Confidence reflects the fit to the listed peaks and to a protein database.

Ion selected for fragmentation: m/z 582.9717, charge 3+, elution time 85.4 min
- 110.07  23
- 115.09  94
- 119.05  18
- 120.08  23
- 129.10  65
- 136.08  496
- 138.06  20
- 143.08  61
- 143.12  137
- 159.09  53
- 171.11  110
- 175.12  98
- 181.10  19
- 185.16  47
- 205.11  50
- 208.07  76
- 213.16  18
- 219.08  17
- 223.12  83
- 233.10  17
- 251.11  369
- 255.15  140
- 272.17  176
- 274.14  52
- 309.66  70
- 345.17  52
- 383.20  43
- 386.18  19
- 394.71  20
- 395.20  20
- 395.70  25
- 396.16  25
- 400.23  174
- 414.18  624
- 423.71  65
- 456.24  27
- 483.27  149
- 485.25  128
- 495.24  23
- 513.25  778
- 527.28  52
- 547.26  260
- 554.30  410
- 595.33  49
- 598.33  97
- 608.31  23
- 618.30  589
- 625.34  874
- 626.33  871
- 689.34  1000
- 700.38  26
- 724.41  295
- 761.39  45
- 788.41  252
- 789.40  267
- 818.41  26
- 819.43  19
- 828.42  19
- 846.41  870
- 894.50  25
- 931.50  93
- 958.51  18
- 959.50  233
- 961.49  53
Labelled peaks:
110.07: immonium H
115.09: internal AA-CO
136.08: immonium Y
143.08: internal AA
143.12: internal GL-CO
171.11: internal GL
175.12: y1
185.16: internal VL-CO
213.16: internal VL
219.08: internal AM[Oxidation]
223.12: a2
233.10: b2-H2O
251.11: b2
255.15: y2-NH3
272.17: y2
274.14: y4++
309.66: y5++
345.17: y6++
383.20: y3-NH3
386.18: a3
394.71: y7++
395.20: b6++
396.16: b3-H2O
400.23: y3
414.18: b3
423.71: b7++
483.27: y4-CH4SO
485.25: a4
495.24: b4-H2O
513.25: b4
547.26: y4
554.30: y5-CH4SO
618.30: y5
625.34: y6-CH4SO
626.33: b5
689.34: y6
724.41: y7-CH4SO
788.41: y7
789.40: b6
818.41: a7
846.41: b7
931.50: a8
958.51: y9
959.50: b8
Peptide call: [Delta:H(2)C(2)]-SHYVLYGLVAAM[Oxidation]QPR
Probability: 0.85
PTMs: an acetaldehyde adduct on the N-terminus and oxidation on M12 | Monoisotopic mass: 1745.8923 Da | Precursor mass error: +0.5 ppm | Share of listed intensity explained: 93% | Bond coverage: 13 of 14 | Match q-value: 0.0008 | Protein: 26S proteasome non-ATPase regulatory subunit 2 (PSMD2, Q13200) | Protein positions: 814-828 | Taxon: Homo sapiens | Measured neutral mass: 1745.893 Da | Residues whose order the peaks leave open: S1-H2

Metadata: The sample was obtained from Homo sapiens. Formaldehyde cross-linking, lysis with bortezomib, anti-FLAG agarose pull-down, 3xFLAG peptide elution, decrosslinking in LDS buffer, short SDS-PAGE, in-gel trypsin digestion, LC-MS/MS on Q Exactive. Conditions of this sample: strain: HCT116; material: cells; genotype: PSMD6-EGFP-3xFLAG knock-in (homozygous); treatment: formaldehyde cross-linking 0.2%; extract: anti-FLAG pull-down, FLAG peptide elution. The enzyme used for digestion was trypsin. The instrument in this experiment was Q Exactive; ions were fragmented by HCD.